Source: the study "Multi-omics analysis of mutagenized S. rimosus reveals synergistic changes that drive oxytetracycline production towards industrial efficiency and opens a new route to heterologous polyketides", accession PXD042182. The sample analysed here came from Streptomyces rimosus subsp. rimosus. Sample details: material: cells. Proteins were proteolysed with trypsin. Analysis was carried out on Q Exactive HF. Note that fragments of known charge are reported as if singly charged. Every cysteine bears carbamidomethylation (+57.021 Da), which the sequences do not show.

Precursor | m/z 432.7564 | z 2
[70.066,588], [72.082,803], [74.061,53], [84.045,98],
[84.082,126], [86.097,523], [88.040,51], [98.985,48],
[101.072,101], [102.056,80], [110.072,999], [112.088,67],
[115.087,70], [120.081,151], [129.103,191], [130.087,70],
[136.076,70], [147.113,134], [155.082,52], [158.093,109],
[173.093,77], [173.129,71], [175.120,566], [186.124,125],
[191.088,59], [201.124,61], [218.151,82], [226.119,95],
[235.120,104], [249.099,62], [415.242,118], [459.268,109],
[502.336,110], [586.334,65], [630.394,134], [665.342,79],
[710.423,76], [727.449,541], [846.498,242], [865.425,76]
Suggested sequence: HPQLTIR
Posterior probability: 98%
Other contenders: nothing close
PTMs: none
Error: +0.6 ppm
Matched intensity: 58%
Organism: Streptomyces rimosus
Fragment assignments: y1 = 175.12; y4 = 502.34; y5 = 630.39; y6 = 727.45; b2 = 235.12; y1-NH3 = 158.09; y6-NH3 = 710.42; internal-PQ = 226.12; immonium P = 70.07; immonium T = 74.06; immonium Q-NH3 = 84.05; immonium L/I = 86.10; immonium Q = 101.07; immonium H = 110.07; immonium R-NH3 = 112.09